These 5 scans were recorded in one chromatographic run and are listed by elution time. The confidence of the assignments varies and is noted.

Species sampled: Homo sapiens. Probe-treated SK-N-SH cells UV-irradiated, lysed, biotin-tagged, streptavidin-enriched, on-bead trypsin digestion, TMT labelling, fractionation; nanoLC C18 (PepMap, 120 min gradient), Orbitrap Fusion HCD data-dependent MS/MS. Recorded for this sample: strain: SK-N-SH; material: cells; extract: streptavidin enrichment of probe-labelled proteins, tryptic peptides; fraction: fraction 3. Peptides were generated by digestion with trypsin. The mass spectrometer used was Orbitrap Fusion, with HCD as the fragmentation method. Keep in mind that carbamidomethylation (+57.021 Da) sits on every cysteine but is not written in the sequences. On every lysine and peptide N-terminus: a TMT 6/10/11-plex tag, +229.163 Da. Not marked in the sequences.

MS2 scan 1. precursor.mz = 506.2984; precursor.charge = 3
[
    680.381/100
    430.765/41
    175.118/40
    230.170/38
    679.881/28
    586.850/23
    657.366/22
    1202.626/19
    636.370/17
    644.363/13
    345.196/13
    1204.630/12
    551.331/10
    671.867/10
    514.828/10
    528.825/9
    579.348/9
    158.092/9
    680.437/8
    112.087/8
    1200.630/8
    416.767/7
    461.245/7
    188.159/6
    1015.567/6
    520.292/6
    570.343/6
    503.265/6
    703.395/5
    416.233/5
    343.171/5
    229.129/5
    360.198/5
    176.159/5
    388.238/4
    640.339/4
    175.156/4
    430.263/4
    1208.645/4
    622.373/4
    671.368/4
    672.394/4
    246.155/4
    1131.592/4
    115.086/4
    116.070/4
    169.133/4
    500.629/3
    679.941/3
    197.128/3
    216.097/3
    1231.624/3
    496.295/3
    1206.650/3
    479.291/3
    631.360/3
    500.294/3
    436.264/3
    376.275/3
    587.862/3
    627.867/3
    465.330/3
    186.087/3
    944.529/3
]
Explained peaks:
immonium R-NH3 112.087
y1-NH3 158.092
int(PV-CO) 169.133
y1 175.118
int(NA) 186.087
int(PV) 197.128
int(TN) 216.097
y2-NH3 229.129
intact tag 230.170
y2 246.155
y3-NH3 343.171
b1 345.196
y3 360.198
a2 388.238
b2 416.233
b4²⁺ 430.765
y4 461.245
b5²⁺ 479.291
precursor-H2O³⁺ 500.294
precursor-H2O³⁺ isotope 500.629
b3 503.265
b6²⁺ 528.825
y8²⁺ 551.331
b7-H2O²⁺ 570.343
b7²⁺ 579.348
y9²⁺ 586.850
b8²⁺ 636.370
y6-NH3 640.339
y6 657.366
Top candidate: DASKPVTNAR
Chance of being right: 99%
Error: -2.7 ppm
Residues whose order the peaks leave open: none

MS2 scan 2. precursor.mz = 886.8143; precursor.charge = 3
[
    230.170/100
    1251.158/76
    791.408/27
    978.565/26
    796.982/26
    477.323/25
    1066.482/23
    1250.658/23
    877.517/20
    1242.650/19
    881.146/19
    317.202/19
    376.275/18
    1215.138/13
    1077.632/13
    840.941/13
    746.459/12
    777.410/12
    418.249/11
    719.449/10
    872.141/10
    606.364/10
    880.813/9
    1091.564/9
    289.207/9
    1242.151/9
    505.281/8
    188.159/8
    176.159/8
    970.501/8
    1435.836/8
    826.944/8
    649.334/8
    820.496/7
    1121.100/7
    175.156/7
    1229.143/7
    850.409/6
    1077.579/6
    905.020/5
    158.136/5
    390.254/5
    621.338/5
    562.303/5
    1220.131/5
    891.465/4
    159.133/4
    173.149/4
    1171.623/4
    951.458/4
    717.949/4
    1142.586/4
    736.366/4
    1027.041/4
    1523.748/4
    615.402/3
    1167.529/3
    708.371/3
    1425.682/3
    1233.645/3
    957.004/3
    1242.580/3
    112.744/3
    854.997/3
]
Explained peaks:
intact tag 230.170
a1 289.207
b1 317.202
y1 376.275
a2 390.254
b2 418.249
y2 477.323
b3 505.281
b4 562.303
y3 606.364
int(TGKV) 615.402
a5 621.338
b5 649.334
a6 708.371
y9²⁺ 717.949
y4 719.449
b6 736.366
y10²⁺ 746.459
b12²⁺ 791.408
y11²⁺ 796.982
y5 820.496
b13²⁺ 840.941
b7 850.409
y6 877.517
precursor-H2O³⁺ 880.813
precursor-NH3³⁺ 881.146
b14²⁺ 891.465
y13²⁺ 905.020
b8 951.458
b16²⁺ 970.501
y7 978.565
b17²⁺ 1027.041
b9 1066.482
y17²⁺ 1077.579
y8 1077.632
b18²⁺ 1091.564
y18²⁺ 1121.100
b10 1167.529
y19²⁺ 1171.623
Top candidate: STSGSSNTDTGKVTGTLETK
Chance of being right: 99%
Error: -4.4 ppm
Residues whose order the peaks leave open: none

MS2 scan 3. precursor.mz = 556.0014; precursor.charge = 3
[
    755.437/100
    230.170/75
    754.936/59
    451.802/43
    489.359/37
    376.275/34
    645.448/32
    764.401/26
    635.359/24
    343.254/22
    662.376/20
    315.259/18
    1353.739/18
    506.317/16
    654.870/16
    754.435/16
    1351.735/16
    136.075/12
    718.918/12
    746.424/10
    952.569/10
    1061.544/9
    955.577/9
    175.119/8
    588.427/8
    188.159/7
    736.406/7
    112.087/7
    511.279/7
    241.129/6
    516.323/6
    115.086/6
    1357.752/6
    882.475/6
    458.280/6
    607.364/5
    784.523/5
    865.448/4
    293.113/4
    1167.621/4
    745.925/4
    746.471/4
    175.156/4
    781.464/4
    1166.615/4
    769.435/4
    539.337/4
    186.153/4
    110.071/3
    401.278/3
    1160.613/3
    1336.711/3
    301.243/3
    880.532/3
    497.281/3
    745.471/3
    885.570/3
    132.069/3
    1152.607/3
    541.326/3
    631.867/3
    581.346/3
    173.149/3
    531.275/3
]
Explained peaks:
immonium R-NH3 112.087
immonium Y 136.075
intact tag 230.170
int(YE) 293.113
a1 315.259
b1 343.254
y1 376.275
y5²⁺ 401.278
y6²⁺ 451.802
y2 489.359
b2 506.317
b6²⁺ 511.279
y7²⁺ 516.323
b7-NH3²⁺ 531.275
y3 588.427
a3 607.364
b3 635.359
y4 645.448
y9²⁺ 662.376
a4 736.406
b4 764.401
y5-NH3 784.523
b5 865.448
y6-NH3 885.570
b7-NH3 1061.544
b8-NH3 1160.613
Top candidate: IYEETRGVLK
Chance of being right: 99%
Error: -2.6 ppm
Residues whose order the peaks leave open: none

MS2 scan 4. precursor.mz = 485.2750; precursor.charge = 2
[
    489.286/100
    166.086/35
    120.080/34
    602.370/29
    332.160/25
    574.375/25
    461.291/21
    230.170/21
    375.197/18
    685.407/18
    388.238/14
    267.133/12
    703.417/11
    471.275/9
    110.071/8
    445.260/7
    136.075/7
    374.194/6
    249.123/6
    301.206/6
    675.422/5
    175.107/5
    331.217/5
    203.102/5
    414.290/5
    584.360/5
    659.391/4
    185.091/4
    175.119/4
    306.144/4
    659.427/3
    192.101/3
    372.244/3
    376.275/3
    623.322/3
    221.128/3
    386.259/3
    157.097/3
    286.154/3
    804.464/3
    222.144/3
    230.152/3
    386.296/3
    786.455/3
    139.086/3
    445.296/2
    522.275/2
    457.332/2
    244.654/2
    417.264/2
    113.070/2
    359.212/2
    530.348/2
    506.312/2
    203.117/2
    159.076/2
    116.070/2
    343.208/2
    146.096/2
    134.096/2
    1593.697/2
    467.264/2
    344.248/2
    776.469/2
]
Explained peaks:
immonium F 120.080
int(GT) 159.076
y1 166.086
int(TT-CO) 175.107
int(TT-H2O) 185.091
int(TT) 203.102
intact tag 230.170
y2-H2O 249.123
y2 267.133
b1 331.217
b2 388.238
a3 461.291
b3-H2O 471.275
b3 489.286
a4 574.375
b4-H2O 584.360
b4 602.370
a5 675.422
b5-H2O 685.407
b5 703.417
a6 776.469
b6-H2O 786.455
b6 804.464
Top candidate: TGTITTF
Chance of being right: 99%
Error: -2.8 ppm
Residues whose order the peaks leave open: none

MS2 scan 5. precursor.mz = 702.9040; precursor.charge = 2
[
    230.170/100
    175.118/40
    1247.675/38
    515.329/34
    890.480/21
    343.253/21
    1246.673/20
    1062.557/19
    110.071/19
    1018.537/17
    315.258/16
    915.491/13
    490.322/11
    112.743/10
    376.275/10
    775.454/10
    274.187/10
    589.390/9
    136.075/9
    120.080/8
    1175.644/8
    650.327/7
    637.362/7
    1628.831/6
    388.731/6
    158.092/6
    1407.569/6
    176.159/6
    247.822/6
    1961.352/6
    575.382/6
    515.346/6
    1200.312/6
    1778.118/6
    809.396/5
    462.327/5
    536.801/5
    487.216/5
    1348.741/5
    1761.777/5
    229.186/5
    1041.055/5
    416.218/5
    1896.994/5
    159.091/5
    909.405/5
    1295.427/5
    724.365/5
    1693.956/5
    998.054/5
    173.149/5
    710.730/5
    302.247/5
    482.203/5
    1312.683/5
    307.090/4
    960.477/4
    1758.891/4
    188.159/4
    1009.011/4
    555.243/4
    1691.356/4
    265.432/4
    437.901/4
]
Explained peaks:
immonium F 120.080
y1-NH3 158.092
y1 175.118
intact tag 230.170
y2 274.187
a1 315.258
b1 343.253
a2 462.327
b2 490.322
y4 515.329
b3 589.390
b5 775.454
b6 890.480
y8 915.491
b7 1018.537
y9 1062.557
Top candidate: LFVDADQIVR
Chance of being right: 50%
Runners-up: IFVDADQIVR, 50%
These differ only by I and L, which have the same mass.